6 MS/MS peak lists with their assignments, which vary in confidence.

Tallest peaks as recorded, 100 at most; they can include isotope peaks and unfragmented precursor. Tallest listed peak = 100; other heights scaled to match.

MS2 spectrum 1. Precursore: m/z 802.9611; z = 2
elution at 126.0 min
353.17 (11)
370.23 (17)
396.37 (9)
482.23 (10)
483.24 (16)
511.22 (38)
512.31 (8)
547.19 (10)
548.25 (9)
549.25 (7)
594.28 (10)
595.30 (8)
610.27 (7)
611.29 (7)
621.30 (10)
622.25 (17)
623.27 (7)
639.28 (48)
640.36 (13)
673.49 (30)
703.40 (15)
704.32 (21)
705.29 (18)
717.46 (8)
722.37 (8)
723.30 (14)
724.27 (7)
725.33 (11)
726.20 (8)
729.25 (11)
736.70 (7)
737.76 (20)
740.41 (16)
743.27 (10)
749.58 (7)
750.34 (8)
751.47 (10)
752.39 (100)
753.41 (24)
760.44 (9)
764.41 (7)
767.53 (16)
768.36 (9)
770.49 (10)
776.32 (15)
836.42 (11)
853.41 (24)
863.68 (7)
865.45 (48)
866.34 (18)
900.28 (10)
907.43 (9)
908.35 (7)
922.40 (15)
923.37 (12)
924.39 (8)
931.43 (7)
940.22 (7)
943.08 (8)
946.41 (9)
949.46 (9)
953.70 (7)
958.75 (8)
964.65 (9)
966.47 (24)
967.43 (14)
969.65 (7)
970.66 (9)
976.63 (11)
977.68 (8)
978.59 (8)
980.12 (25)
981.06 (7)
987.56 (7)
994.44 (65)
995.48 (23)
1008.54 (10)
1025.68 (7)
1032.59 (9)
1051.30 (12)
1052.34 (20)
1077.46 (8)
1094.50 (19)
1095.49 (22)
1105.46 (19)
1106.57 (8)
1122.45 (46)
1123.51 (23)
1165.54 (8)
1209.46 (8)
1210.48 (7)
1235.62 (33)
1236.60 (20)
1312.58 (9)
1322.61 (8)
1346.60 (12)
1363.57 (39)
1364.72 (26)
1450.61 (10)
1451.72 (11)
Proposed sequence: IQQLQEILQDLQK[Label:13C(6)15N(2)] (0.99)
Peak assignments: b3-NH3 353.17 | b3 370.23 | b4 483.24 | y4 511.22 | y4 isotope 512.31 | b5-NH3 594.28 | b5 611.29 | y5-H2O 621.30 | y5-NH3 622.25 | y5-NH3 isotope 623.27 | y5 639.28 | y5 isotope 640.36 | b6-H2O 722.37 | b6-NH3 723.30 | b6-NH3 isotope 724.27 | b6 740.41 | y6 752.39 | y6 isotope 753.41 | b7-NH3 836.42 | b7 853.41 | y7 865.45 | y7 isotope 866.34 | b8-NH3 949.46 | b8 966.47 | b8 isotope 967.43 | y8 994.44 | y8 isotope 995.48 | b9-NH3 1077.46 | b9 1094.50 | y9 1122.45 | y9 isotope 1123.51 | b10 1209.46 | b10 isotope 1210.48 | y10 1235.62 | y10 isotope 1236.60 | b11 1322.61 | y11 1363.57 | y11 isotope 1364.72 | b12 1450.61 | b12 isotope 1451.72

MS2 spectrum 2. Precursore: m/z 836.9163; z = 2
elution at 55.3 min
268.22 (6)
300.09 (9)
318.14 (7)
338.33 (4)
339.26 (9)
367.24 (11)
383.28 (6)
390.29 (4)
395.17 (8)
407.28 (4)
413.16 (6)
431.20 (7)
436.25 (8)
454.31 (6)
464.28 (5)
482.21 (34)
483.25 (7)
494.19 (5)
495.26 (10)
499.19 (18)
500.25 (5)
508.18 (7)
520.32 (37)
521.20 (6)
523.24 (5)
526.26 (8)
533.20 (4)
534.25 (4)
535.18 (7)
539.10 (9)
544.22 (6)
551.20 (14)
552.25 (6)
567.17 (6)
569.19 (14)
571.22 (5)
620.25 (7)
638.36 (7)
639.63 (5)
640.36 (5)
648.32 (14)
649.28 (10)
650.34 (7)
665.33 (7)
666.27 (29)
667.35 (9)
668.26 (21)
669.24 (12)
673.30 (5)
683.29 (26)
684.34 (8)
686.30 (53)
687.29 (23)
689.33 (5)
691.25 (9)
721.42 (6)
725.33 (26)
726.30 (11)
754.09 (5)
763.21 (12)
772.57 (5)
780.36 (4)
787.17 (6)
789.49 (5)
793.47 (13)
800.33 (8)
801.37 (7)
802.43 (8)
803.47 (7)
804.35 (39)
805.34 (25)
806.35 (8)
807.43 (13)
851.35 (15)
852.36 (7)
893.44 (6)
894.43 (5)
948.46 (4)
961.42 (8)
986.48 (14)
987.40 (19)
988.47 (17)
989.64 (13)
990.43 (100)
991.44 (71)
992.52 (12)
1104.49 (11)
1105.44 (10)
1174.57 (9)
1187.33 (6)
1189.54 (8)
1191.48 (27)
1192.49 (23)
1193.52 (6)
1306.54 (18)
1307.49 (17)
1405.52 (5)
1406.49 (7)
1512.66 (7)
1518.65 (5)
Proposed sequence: PGLVDSNPAPPESQEK[Label:13C(6)15N(2)] (0.99)
Peak assignments: b3 268.22 | a4 339.26 | b4 367.24 | y3-NH3 395.17 | b5-H2O 464.28 | b5 482.21 | b5 isotope 483.25 | y4 499.19 | y4 isotope 500.25 | b6-H2O 551.20 | b6 569.19 | b7-H2O 665.33 | b7-NH3 666.27 | b7-NH3 isotope 667.35 | b7 683.29 | b7 isotope 684.34 | y6 725.33 | y6 isotope 726.30 | b8-NH3 763.21 | b8 780.36 | y7-H2O 804.35 | b9 851.35 | b9 isotope 852.36 | y8 893.44 | b10 948.46 | y9 990.43 | y9 isotope 991.44 | y10 1104.49 | b12 1174.57 | y11 1191.48 | y11 isotope 1192.49 | y12 1306.54 | y12 isotope 1307.49 | y13 1405.52

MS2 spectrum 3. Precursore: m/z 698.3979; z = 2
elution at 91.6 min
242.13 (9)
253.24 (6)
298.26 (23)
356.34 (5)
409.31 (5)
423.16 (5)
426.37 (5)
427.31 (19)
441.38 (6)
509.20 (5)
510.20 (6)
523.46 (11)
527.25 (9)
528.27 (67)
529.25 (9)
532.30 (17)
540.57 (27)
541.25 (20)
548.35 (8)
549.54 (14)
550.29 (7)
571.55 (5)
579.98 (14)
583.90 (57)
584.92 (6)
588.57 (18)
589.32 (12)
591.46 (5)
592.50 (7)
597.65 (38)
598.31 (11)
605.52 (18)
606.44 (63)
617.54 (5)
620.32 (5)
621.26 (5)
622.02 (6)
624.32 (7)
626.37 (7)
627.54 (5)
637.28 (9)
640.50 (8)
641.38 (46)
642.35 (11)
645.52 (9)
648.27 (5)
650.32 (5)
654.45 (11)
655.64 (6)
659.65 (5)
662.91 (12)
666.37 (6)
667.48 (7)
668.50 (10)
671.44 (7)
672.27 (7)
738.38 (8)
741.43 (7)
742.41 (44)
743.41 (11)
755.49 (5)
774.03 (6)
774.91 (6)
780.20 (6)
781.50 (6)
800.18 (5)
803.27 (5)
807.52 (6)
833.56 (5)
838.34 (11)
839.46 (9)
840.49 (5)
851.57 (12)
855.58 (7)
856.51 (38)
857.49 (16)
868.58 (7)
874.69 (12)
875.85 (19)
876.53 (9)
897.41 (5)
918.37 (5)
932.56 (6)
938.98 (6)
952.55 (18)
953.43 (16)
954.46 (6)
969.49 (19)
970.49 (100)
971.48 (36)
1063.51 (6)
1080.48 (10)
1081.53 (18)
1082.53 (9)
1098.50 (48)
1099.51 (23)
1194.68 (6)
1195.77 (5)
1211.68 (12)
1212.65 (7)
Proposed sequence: ALLQNNTLTELR[Label:13C(6)15N(4)] (0.99)
Peak assignments: y2 or b3 298.26 | b4 426.37 | y3 427.31 | y4-H2O 510.20 | b5-NH3 523.46 | y4 528.27 | y4 isotope 529.25 | y10^2 606.44 | y5-NH3 624.32 | a6 626.37 | b6-NH3 637.28 | y5 641.38 | y5 isotope 642.35 | b6 654.45 | b6 isotope 655.64 | y11^2 662.91 | b7-NH3 738.38 | y6 742.41 | y6 isotope 743.41 | b7 755.49 | b8-NH3 851.57 | y7 856.51 | y7 isotope 857.49 | b8 868.58 | b9-NH3 or y8-H2O 952.55 | b9 969.49 | y8 970.49 | y8 isotope 971.48 | b10-H2O or y9-H2O 1080.48 | b10-NH3 or y9-NH3 1081.53 | y9 1098.50 | y9 isotope 1099.51 | y10 or b11 1211.68

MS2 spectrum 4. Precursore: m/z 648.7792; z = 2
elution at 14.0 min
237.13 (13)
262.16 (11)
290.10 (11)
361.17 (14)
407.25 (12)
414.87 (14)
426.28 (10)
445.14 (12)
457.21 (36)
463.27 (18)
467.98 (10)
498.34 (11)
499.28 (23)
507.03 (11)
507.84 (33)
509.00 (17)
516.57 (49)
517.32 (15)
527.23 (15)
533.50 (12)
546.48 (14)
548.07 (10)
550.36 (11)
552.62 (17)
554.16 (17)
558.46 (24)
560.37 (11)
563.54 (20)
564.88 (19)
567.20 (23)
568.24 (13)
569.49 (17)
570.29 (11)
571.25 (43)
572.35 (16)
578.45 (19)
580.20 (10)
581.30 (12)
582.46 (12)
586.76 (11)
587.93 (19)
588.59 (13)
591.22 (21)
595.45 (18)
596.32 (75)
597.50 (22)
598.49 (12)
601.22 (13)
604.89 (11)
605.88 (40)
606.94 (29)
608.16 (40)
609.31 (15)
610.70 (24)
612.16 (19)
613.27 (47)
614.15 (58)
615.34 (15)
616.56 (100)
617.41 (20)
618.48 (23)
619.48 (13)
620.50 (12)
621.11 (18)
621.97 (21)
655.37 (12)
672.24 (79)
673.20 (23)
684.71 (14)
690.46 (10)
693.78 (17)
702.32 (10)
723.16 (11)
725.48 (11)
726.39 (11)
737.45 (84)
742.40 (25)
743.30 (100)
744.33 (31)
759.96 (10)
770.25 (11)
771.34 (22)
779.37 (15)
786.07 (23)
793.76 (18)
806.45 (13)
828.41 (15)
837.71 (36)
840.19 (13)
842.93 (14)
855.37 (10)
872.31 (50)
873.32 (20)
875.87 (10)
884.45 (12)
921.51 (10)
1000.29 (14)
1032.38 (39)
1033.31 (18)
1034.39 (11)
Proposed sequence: YTC[Carbamidomethyl]EATNGSGAR[Label:13C(6)15N(4)] (0.99)
Peak assignments: a2 237.13 | y5 457.21 | y10^2 516.57 | b4 554.16 | y6 571.25 | y6 isotope 572.35 | y7 672.24 | y7 isotope 673.20 | y8 743.30 | y8 isotope 744.33 | b7 840.19 | y9-NH3 855.37 | y9 872.31 | y9 isotope 873.32 | y10 1032.38 | y10 isotope 1033.31

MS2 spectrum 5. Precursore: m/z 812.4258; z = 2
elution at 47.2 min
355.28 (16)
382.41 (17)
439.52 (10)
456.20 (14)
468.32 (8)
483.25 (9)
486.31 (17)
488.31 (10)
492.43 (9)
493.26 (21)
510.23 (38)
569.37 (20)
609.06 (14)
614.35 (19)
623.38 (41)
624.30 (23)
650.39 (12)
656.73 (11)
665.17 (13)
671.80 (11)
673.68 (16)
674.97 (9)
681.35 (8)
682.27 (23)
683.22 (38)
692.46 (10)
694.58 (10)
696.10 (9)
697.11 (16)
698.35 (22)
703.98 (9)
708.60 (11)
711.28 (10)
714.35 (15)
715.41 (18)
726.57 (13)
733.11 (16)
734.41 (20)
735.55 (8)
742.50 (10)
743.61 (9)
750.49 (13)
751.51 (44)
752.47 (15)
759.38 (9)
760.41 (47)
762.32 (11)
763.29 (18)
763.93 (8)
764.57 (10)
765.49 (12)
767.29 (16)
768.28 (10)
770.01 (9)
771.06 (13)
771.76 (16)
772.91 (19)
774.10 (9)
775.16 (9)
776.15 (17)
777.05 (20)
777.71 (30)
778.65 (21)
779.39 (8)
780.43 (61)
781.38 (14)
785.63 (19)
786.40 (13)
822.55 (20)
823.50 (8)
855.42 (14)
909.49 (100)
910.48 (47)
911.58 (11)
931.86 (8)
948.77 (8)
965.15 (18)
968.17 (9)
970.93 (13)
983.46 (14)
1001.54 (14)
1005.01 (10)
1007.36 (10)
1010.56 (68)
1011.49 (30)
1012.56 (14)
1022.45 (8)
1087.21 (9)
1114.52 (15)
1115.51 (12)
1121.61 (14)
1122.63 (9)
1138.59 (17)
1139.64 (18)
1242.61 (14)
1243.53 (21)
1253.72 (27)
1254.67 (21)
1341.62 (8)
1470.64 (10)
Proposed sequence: LEQDQTSAQLQVQK[Label:13C(6)15N(2)] (0.99)
Peak assignments: y3 382.41 | b4-H2O 468.32 | b4 486.31 | y4-NH3 493.26 | y4 510.23 | b5 614.35 | y5 623.38 | b6-NH3 698.35 | b6 715.41 | y6-NH3 734.41 | y6-NH3 isotope 735.55 | y6 751.51 | y6 isotope 752.47 | y7 822.55 | y7 isotope 823.50 | b8-H2O 855.42 | y8 909.49 | y8 isotope 910.48 | b9-H2O 983.46 | b9 1001.54 | y9 1010.56 | y9 isotope 1011.49 | b10 1114.52 | b10 isotope 1115.51 | y10-NH3 1121.61 | y10-NH3 isotope 1122.63 | y10 1138.59 | b11 1242.61 | y11 1253.72 | y11 isotope 1254.67 | b12 1341.62

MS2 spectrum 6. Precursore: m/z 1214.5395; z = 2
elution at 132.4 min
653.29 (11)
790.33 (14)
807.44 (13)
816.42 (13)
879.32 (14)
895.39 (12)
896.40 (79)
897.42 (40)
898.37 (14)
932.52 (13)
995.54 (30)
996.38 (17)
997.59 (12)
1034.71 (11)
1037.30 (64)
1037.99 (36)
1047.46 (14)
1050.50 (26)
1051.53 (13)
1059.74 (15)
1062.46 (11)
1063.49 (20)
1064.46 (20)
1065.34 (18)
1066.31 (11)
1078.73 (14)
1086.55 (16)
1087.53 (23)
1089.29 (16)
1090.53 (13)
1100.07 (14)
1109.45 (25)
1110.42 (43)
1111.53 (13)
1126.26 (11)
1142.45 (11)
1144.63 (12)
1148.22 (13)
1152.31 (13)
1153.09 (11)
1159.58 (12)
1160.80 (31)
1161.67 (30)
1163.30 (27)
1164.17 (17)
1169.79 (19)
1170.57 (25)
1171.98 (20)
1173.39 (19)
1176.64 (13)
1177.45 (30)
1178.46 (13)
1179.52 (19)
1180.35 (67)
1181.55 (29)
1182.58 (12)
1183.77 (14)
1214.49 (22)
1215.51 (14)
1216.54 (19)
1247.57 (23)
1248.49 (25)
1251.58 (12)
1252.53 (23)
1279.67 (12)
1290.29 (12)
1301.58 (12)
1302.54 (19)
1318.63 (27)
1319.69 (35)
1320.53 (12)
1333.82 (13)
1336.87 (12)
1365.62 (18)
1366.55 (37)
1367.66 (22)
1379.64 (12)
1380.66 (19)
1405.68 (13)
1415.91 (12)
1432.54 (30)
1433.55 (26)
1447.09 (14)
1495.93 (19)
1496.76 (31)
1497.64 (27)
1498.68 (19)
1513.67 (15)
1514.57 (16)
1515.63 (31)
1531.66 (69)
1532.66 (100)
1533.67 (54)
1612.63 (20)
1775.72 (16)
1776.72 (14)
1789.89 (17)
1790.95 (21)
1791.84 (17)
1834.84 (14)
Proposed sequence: VYINYYDMN[Deamidated]AANVGWNNSTFA (0.40); VYINYYDMNAANVGWN[Deamidated]NSTFA (0.25); VYINYYDMNAANVGWNN[Deamidated]STFA (0.20); VYINYYDMNAAN[Deamidated]VGWNNSTFA (0.05)
Peak assignments (top candidate): y6 or b5 653.29 | b6 816.42 | y8-NH3 879.32 | y8 896.40 | y8 isotope 897.42 | y9 995.54 | y9 isotope 996.38 | b8 1062.46 | y10 1109.45 | b9 1177.45 | b9 isotope 1178.46 | y11 1180.35 | y11 isotope 1181.55 | b10 1248.49 | y12 1251.58 | b11-H2O 1301.58 | b11-NH3 1302.54 | y13 1366.55 | y13 isotope 1367.66 | y14 1497.64 | y14 isotope 1498.68 | b13-H2O 1514.57 | b13-NH3 1515.63 | b13 1532.66 | b13 isotope 1533.67 | y15 1612.63 | y16 or b15 1775.72

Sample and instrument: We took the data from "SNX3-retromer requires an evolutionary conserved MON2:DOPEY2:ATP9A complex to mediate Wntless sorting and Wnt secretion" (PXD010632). Species sampled: Homo sapiens. The study identifies interaction partners of the retromer-associated sorting nexin SNX3 in human cells to understand how SNX3-retromer sorts the Wnt chaperone Wntless. GFP, GFP-SNX3 and GFP-SNX12 expressing RPE-1 cells were SILAC-labelled, immunoisolated with GFP traps, pooled and analysed together in one multiplexed LC-MS/MS dataset. Sample conditions: strain: RPE-1; material: cell lysate; extract: GFP nanotrap immunoprecipitation; silac channels: GFP (light), GFP-SNX3 (medium), GFP-SNX12 (heavy). The proteins underwent trypsin digestion. Instrument: LTQ Orbitrap Velos; fragmentation: CID. Low-resolution MS/MS; allow 0.5 m/z on fragment masses.